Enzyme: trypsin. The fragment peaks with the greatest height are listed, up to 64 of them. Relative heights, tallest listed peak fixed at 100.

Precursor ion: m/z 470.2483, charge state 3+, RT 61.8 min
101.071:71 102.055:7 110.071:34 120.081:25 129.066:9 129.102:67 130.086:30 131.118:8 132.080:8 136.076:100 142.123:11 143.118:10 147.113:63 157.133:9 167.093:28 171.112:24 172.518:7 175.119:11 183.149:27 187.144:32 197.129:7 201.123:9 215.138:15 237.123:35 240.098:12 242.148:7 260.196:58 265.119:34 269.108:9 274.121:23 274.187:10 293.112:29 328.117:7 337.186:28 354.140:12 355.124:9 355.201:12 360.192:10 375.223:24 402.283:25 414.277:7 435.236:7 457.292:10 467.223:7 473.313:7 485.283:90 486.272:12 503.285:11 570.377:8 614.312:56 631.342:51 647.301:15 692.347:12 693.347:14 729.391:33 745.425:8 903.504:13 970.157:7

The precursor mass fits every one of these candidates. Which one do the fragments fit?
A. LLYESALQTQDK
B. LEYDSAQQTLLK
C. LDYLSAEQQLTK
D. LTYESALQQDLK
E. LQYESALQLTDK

LTYESALQQDLK, choice D.

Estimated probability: 0.99
Peak identities: 147.11: y1+, 260.20: y2+, 375.22: y3+, 503.29: y4+, 631.34: y5+, 215.14: b2+, 129.10: y1-H2O+, 130.09: y1-NH3+, 614.31: y5-NH3+, 197.13: b2-H2O+, 360.19: b3-H2O+, 647.30: b6-H2O+, 187.14: a2+, 101.07: imm(Q), 102.06: imm(E), 136.08: imm(Y)